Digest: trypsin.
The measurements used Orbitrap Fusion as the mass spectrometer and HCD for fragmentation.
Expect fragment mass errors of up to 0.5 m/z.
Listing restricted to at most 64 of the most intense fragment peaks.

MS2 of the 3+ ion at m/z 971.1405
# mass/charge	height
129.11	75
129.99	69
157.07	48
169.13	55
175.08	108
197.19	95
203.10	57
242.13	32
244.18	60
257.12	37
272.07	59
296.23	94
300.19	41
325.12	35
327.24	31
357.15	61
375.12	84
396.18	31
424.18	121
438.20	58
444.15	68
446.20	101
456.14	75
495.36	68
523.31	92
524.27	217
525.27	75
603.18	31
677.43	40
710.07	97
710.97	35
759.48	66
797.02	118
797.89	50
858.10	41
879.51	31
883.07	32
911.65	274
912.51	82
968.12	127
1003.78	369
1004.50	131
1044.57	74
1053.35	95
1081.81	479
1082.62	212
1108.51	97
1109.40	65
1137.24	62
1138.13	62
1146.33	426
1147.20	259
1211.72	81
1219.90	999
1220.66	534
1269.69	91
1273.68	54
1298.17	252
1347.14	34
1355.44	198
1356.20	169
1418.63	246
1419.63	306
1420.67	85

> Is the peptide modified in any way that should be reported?
No.

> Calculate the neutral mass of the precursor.
The calculation (m/z − 1.00728) × 3 returns 2910.400 Da.

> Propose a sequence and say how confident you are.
{"TTDGVFEGVAIGGDRYPASTFMDHVLR": 0.99}

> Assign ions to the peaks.
157.07 (y1-H2O); 175.08 (y1); 203.10 (b2); 300.19 (b3-H2O); 357.15 (b4-H2O); 375.12 (b4); 446.20 (a5); 456.14 (b5-H2O); 524.27 (y4); 525.27 (y4 iso1); 797.02 (y13(2+)); 883.07 (y15(2+)); 911.65 (y16(2+)); 968.12 (y17(2+)); 1003.78 (y18(2+)); 1053.35 (y19(2+)); 1081.81 (y20(2+)); 1146.33 (y21(2+)); 1219.90 (y22(2+)); 1273.68 (y11); 1355.44 (y25(2+)); 1418.63 (y12-H2O); 1419.63 (y12-NH3); 1420.67 (y12-NH3 iso1)